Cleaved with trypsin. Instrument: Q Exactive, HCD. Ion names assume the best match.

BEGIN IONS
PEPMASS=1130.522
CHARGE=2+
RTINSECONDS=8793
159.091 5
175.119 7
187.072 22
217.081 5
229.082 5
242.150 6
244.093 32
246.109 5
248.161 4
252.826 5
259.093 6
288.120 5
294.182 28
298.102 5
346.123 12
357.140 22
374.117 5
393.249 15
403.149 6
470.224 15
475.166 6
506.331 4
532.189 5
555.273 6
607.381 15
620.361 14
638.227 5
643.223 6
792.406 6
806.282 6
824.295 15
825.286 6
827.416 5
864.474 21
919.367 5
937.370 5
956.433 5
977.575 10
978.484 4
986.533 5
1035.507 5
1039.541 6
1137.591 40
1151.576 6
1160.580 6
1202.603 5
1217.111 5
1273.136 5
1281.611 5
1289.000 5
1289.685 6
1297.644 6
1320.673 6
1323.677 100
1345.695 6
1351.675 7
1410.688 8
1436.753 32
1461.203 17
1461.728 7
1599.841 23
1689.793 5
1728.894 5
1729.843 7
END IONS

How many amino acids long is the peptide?
Number of residues: 18.

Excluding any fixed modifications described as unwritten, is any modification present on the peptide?
Yes, this peptide has carbamidomethylation on C10.

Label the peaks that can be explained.
294.18 y2 +FK | 393.25 y3 +V | 506.33 y4 +L | 607.38 y5 +T | 864.47 y7 +EQ | 977.58 y8 +I | 1137.59 y9 +C[+57.0215] | 1323.68 y10 +W | 1436.75 y11 +I | 1599.84 y12 +Y | 1728.89 y13 +E | 187.07 b2 +GE | 288.12 b3 +T | 403.15 b4 +D | 532.19 b5 +E | 824.30 b7 +EY | 937.37 b8 +I | 643.22 b6-H2O | 806.28 b7-H2O | 919.37 b8-H2O | 217.08 internal TD | 259.09 internal EE | 346.12 internal ETD | 374.12 internal DEE | 475.17 internal ETDE | 159.09 W immonium

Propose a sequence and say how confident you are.
GETDEEYIWC[+57.0215]IEQTLVFK (99%)

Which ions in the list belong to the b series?
b2, b3, b4, b5, b7 and b8.

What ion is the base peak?
m/z 1323.677 is due to y10, that is, the last 10 residues (WCIEQTLVFK), charge 1+.

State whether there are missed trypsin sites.
No missed sites.